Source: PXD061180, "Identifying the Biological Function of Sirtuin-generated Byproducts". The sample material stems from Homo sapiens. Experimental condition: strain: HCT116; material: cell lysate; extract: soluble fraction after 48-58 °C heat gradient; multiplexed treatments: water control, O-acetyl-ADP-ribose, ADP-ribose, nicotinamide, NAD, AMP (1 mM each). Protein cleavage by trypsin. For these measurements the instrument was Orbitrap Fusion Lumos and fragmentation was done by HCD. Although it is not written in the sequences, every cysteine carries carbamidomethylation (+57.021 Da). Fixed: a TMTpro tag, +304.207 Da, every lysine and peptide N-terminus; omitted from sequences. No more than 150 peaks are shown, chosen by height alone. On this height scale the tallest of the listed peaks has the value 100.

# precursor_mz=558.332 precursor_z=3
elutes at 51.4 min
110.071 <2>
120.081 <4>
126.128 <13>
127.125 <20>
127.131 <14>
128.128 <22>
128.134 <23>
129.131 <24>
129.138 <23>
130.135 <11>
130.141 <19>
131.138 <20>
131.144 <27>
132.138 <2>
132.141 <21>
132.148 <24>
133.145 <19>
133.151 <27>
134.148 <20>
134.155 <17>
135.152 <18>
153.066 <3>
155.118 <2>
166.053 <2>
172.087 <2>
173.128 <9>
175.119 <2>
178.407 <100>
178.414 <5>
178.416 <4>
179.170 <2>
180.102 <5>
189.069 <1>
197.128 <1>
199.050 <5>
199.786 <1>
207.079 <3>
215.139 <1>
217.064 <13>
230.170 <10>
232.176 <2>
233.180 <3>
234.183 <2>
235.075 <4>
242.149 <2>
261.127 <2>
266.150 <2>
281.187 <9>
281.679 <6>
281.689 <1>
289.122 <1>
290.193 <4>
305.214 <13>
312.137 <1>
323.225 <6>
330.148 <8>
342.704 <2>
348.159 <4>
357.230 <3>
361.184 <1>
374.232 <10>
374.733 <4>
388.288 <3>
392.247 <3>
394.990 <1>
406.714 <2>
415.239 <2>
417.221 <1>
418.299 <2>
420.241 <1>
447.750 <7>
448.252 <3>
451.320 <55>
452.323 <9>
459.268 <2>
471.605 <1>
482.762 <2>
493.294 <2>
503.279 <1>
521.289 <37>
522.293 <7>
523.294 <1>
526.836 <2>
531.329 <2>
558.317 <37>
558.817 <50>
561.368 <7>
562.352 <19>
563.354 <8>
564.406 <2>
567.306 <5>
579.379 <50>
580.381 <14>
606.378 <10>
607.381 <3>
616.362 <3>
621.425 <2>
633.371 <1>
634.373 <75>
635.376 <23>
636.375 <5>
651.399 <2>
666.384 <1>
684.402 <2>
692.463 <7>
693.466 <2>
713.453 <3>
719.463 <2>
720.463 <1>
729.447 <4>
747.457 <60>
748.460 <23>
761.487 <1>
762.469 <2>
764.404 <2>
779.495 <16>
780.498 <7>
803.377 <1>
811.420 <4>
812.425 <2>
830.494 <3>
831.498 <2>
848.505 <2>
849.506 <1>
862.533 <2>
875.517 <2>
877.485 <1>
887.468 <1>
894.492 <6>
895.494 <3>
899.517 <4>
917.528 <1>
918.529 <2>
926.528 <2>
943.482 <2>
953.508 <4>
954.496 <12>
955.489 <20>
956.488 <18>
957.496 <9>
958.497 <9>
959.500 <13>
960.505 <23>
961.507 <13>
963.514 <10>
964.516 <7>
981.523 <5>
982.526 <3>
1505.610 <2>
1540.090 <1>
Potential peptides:
1. SEILM[Oxidation]SLQK 99%
Modified residues: oxidation on M5 | Monoisotopic mass: 1671.9726 Da | Explained intensity: 65% | Bonds covered: 8 of 8 | Species: Homo sapiens | Observed mass: 1671.974 Da | Stretches of unproven order: none
Peak labels: reporter = 126.128, reporter = 127.125, reporter = 127.131, reporter = 128.128, reporter = 128.134, reporter = 129.131, reporter = 129.138, reporter = 130.135, reporter = 130.141, reporter = 131.138, reporter = 131.144, reporter = 132.138, reporter = 132.141, reporter = 132.148, reporter = 133.145, reporter = 133.151, reporter = 134.148, reporter = 134.155, reporter = 135.152, internal M[Oxidation]S-CO = 207.079, internal M[Oxidation]S-H2O = 217.064, internal M[Oxidation]S = 235.075, internal LQ = 242.149, internal LM[Oxidation] = 261.127, y2-NH3 2+ = 281.679, y2 2+ = 290.193, whole tag = 305.214, internal LM[Oxidation]S-H2O = 330.148, internal LM[Oxidation]S = 348.159, b1 = 392.247, y1 = 451.320, y1 isotope = 452.323, a2 = 493.294, b2-H2O = 503.279, b2 = 521.289, b2 isotope = 522.293, b2 2nd isotope = 523.294, y2-H2O = 561.368, y2-NH3 = 562.352, y2-NH3 isotope = 563.354, y2 = 579.379, y2 isotope = 580.381, a3 = 606.378, a3 isotope = 607.381, b3-H2O = 616.362, b3 = 634.373, b3 isotope = 635.376, b3 2nd isotope = 636.375, y3 = 692.463, y3 isotope = 693.466, a4 = 719.463, a4 isotope = 720.463, b4-H2O = 729.447, b4 = 747.457, b4 isotope = 748.460, y4-H2O = 761.487, y4-NH3 = 762.469, y4 = 779.495, y4 isotope = 780.498, b5-CH4SO = 830.494, b5-CH4SO isotope = 831.498, y5-CH4SO = 862.533, b5 = 894.492, b5 isotope = 895.494, b6-CH4SO = 917.528, y5 = 926.528, b6-H2O = 963.514, b6-H2O isotope = 964.516, b6 = 981.523, b6 isotope = 982.526